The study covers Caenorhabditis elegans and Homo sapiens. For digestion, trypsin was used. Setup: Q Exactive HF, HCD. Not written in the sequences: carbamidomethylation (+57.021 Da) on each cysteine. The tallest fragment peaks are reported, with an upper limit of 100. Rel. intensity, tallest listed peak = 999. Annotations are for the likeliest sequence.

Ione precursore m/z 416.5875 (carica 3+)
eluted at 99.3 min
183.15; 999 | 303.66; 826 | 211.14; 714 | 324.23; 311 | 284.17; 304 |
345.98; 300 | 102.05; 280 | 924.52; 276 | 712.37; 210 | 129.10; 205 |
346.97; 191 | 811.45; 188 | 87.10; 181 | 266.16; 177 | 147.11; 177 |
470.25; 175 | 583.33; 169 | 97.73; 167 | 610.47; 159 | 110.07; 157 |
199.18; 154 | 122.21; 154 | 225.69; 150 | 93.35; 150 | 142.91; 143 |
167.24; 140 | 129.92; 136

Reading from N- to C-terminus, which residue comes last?
That is lysine (K).

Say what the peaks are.
ion	m/z
y1 +K	147.11
y2 +H	284.17
y3 +W	470.25
y4 +L	583.33
y5 +E	712.37
y6 +V	811.45
y7 +L	924.52
b2 +IP	211.14
b3 +L	324.23
y1-H2O	129.10
y2-H2O	266.16
a2	183.15
immonium E	102.05
immonium H	110.07

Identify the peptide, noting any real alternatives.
{"IPLLVELWHK": 0.99}